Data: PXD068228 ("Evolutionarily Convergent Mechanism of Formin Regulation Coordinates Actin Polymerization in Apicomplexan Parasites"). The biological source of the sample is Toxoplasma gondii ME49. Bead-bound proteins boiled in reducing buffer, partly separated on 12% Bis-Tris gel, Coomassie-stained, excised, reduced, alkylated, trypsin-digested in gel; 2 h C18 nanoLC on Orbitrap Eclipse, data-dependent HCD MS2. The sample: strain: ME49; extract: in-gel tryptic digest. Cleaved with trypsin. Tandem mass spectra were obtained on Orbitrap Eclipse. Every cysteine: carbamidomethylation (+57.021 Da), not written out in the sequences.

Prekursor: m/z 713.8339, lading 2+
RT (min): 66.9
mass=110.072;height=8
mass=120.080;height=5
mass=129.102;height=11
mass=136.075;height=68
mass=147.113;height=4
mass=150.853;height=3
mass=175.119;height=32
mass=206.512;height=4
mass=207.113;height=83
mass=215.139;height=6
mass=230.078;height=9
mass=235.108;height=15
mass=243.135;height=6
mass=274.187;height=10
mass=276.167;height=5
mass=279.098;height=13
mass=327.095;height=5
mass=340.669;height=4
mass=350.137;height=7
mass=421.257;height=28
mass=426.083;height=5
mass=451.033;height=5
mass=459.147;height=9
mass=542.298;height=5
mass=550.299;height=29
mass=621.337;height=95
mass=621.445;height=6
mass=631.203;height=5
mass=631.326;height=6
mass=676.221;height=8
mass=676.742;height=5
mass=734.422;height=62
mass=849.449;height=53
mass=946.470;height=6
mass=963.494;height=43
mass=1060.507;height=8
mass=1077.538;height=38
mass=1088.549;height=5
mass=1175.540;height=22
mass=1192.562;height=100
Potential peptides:
1. AYDNNDIAEFVR (confidence 0.99)
Elemental formula: C62H91N17O22 | Error: +0.6 ppm | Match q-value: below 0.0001 | Observed mass: 1425.653 Da
Explained peaks: {"175.119": "y1+", "274.187": "y2+", "421.257": "y3+", "550.299": "y4+", "621.337": "y5+", "734.422": "y6+", "849.449": "y7+", "963.494": "y8+", "1077.538": "y9+", "1192.562": "y10+", "235.108": "b2+", "350.137": "b3+", "946.470": "y8-NH3+", "1060.507": "y9-NH3+", "1175.540": "y10-NH3+", "676.221": "b6-NH3+", "207.113": "a2+", "230.078": "DN internal", "279.098": "YD internal", "459.147": "DNND internal", "120.080": "Imm-F", "136.075": "Imm-Y"}